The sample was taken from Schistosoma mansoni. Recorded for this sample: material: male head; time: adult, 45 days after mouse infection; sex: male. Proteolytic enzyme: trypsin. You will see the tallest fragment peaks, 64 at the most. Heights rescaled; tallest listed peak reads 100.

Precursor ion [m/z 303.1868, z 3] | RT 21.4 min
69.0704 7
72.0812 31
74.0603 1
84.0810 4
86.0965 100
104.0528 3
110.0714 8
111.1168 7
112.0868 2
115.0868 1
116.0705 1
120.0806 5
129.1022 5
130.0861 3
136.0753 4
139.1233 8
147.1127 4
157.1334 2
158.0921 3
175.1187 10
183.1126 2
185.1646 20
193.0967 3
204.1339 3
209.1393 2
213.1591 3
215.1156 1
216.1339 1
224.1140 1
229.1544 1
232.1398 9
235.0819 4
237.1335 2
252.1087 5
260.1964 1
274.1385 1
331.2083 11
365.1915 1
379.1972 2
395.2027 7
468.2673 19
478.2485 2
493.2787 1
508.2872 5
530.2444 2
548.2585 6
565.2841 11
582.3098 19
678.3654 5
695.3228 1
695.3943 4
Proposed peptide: IVINHVGR
Estimated confidence: 0.99
Other possibilities: n/a
Mods: none
Elemental formula: C40H70N14O10
Intensity explained: 73%
Cleavages seen: 6 of 7
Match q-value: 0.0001
Source protein: T-complex protein 1 subunit theta (G4VPS5)
Organism: Schistosoma mansoni
Neutral mass: 906.539 Da
Residues the ladder does not order: I1-V2
Fragment assignments: imm. V = 72.08, imm. L/I = 86.10, imm. H = 110.07, imm. R-NH3 = 112.09, y1-NH3 = 158.09, y1 = 175.12, a2 = 185.16, int(HV-CO) = 209.14, b2 = 213.16, y2-NH3 = 215.12, int(NH-CO) = 224.11, y2 = 232.14, int(HV) = 237.13, int(NH) = 252.11, y3 = 331.21, int(INH) = 365.19, y4 = 468.27, y5-NH3 = 565.28, y5 = 582.31, y6-NH3 = 678.37, y6 = 695.39